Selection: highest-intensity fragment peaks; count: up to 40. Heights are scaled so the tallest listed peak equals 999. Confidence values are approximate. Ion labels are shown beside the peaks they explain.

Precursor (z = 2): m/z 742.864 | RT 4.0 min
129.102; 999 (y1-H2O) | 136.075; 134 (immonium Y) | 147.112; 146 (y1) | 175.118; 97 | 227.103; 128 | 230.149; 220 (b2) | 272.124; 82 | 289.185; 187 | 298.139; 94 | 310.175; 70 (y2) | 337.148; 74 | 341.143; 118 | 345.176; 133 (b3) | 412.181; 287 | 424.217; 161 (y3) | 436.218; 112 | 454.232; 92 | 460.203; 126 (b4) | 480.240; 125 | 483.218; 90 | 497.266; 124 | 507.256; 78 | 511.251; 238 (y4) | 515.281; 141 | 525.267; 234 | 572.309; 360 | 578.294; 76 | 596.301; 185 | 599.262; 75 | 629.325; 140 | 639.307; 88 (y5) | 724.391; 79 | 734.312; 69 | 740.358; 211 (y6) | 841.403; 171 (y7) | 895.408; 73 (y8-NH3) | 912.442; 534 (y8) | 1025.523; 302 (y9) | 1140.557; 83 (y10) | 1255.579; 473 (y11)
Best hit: TKDDLATTQSNYK (0.99)
PTMs: none
Elemental formula: C62H101N17O25
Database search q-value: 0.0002

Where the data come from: Proteins were digested with trypsin. Spectrometer: Orbitrap Fusion Lumos.